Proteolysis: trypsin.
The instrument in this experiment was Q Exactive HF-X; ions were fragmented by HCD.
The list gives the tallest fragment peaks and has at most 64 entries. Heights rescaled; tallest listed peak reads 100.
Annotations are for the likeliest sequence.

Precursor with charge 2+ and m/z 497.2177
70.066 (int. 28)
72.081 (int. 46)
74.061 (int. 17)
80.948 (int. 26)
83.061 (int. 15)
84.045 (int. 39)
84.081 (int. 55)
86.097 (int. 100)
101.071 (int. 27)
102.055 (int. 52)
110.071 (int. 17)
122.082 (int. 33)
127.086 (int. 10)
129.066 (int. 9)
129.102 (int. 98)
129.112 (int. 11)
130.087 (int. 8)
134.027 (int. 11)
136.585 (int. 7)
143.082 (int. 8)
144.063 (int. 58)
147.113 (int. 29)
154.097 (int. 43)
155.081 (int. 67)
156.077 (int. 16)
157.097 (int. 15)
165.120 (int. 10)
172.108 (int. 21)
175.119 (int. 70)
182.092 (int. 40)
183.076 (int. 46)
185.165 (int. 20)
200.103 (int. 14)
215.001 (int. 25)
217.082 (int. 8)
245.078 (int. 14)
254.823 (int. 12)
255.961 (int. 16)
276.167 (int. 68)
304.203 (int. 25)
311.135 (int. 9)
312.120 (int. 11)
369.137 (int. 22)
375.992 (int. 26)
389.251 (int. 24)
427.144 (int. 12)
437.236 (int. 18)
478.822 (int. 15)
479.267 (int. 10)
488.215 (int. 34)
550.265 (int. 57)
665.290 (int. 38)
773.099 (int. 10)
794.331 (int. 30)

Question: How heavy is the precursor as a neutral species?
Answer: Neutral mass = 2 × (m/z − 1.00728) = 992.421 Da.

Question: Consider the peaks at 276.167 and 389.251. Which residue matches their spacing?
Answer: Difference 113.084, in line with leucine or isoleucine (L/I) (residue mass 113.084).

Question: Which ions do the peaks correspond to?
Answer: 175.119 (y1+), 276.167 (y2+), 389.251 (y3+), 550.265 (y4+), 665.290 (y5+), 794.331 (y6+), 200.103 (b2+), 182.092 (b2-H2O+), 183.076 (b2-NH3+), 311.135 (b3-H2O+), 312.120 (b3-NH3+), 427.144 (b4-NH3+), 101.071 (a1+), 172.108 (a2+), 488.215 (parent-H2O++), 74.061 (T immonium), 84.045 (E-H2O immonium), 86.097 (L/I immonium), 102.055 (E immonium), 129.112 (R immonium)

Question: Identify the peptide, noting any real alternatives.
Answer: QAEDC[+58.0055]ITR (0.99)

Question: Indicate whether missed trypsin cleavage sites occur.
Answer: No, none.